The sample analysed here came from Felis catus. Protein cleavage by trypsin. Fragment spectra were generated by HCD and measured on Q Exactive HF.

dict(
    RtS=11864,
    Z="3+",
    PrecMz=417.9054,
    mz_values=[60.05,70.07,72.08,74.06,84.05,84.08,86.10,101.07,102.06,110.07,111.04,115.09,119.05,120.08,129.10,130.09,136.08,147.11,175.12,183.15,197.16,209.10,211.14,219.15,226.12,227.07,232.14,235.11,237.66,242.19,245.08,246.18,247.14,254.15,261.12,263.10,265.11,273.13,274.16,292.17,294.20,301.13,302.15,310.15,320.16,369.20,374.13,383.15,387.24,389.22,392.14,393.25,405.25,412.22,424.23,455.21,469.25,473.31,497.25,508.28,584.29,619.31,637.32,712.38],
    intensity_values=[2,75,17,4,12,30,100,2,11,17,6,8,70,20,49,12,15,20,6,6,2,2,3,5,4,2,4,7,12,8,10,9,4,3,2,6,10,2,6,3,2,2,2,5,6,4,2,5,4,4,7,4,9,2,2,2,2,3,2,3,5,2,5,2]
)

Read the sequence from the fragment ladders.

Since the precursor at m/z 417.9054 has charge 3+, its neutral mass is 1250.694 Da.

y ions read from the C-terminal end; the starting point is water plus a proton (19.018):
y1 147.11: +128.09 = K
y2 246.18: +99.07 = V
y3 393.25: +147.07 = F
y4 508.28: +115.03 = D
y5 637.32: +129.04 = E
Delta mass, final y ion to intact peptide (MH+): 614.38 = an unresolved gap

The b series is read from the N-terminus and starts from a proton (1.007):
b2 242.19: +241.18 = tentatively K + L/I, order unknown
b3 405.25: +163.06 = Y

Between the cleavages of b 405.25 and y 637.32, by the precursor mass: 210.14 = tentatively L/I + P, order unknown

Combined: [241.18]Y[210.14]EDFVK. These steps give only the mass of each gap.

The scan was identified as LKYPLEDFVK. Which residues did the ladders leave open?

Gap 241.18 -> LK (241.179)
Gap 210.14 -> PL (210.137)
The whole peptide comes to 1250.691 Da, against 1250.694 measured.

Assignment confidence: 0.99
Matched peaks: Imm-P = 70.07, Imm-V = 72.08, y1²⁺ = 74.06, Imm-E-H2O = 84.05, Imm-K-NH3 = 84.08, Imm-L/I = 86.10, Imm-E = 102.06, Imm-F = 120.08, y1-H2O = 129.10, y1-NH3 = 130.09, Imm-Y = 136.08, y1 = 147.11, internal PL-CO = 183.15, internal PL = 211.14, internal FV-CO = 219.15, internal ED-H2O = 227.07, internal DF-CO = 235.11, b2 = 242.19, internal ED = 245.08, y2 = 246.18, internal FV = 247.14, internal YP = 261.12, internal DF = 263.10, internal KY = 292.17, internal EDF-H2O = 374.13, b3-H2O = 387.24, internal KYP = 389.22, internal EDF = 392.14, y3 = 393.25, b3 = 405.25, y7²⁺ = 424.23, internal PLED = 455.21, y8-NH3²⁺ = 497.25, y4 = 508.28, y5-H2O = 619.31, y5 = 637.32